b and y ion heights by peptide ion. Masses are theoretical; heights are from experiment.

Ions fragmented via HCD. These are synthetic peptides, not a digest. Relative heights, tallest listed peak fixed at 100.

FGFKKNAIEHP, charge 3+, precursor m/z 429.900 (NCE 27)
116.07 68 y1
205.10 14 b2
253.13 8 y2
361.70 5 b6^2+
382.17 8 y3
397.22 3 b7^2+
404.72 3 y7^2+
468.77 11 y8^2+
480.26 2 b4
495.26 9 y4
518.28 3 b9^2+
542.30 26 y9^2+
566.29 9 y5
570.81 100 y10^2+
586.81 55 b10^2+
608.36 5 b5
680.34 8 y6
793.44 2 b7
808.43 8 y7
906.52 3 b8
1035.56 5 b9

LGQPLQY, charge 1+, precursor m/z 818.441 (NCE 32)
299.17 47 b3
310.14 66 y2
396.22 19 b4
423.22 11 y3
509.31 34 b5
520.28 100 y4
637.37 14 b6

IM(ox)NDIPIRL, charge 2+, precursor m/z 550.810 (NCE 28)
132.10 3 y1
249.67 1 y4^2+
261.13 28 b2
288.20 6 y2
375.17 4 b3
401.29 3 y3
485.26 5 b8^2+
490.20 28 b4
494.27 22 y8^2+
498.34 92 y4
603.28 9 b5
611.42 29 y5
726.45 15 y6
840.49 100 y7
969.52 2 b8
987.53 16 y8

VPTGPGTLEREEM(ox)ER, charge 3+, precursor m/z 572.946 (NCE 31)
175.12 3 y1
197.13 8 b2
298.18 2 b3
355.20 2 b4
433.20 2 y6^2+
554.26 2 y8^2+
604.78 2 y9^2+
633.29 6 y10^2+
681.82 25 y11^2+
710.33 81 y12^2+
760.85 100 y13^2+
809.38 35 y14^2+

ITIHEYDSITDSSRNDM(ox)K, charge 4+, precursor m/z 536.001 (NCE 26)
147.11 2 y1
215.14 19 b2
294.15 23 y2
357.16 2 y9^3+
427.20 15 y7^2+
436.71 10 b7^2+
480.23 3 b8^2+
484.71 12 y8^2+
535.23 100 y9^2+
591.77 18 y10^2+
594.32 5 b5
605.26 48 y15^3+
635.29 19 y11^2+
642.95 53 y16^3+
676.64 97 y17^3+
688.32 2 b12^2+
692.80 14 y12^2+
757.39 2 b6
774.34 11 y13^2+
838.86 17 y14^2+
872.41 8 b7
907.39 9 y15^2+
959.45 26 b8
1072.53 2 b9

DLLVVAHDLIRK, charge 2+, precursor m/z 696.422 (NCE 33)
147.11 5 y1
229.12 77 b2
303.21 7 y2
342.20 100 b3
391.24 8 y6^2+
416.30 3 y3
426.76 12 y7^2+
441.27 40 b4
476.29 21 y8^2+
525.82 28 y9^2+
529.38 16 y4
540.34 6 b5
582.37 23 y10^2+
623.37 7 b11^2+
638.91 6 y11^2+
644.41 18 y5
781.47 48 y6
852.51 77 y7
863.46 3 b8
951.57 95 y8
1050.64 47 y9
1163.73 11 y10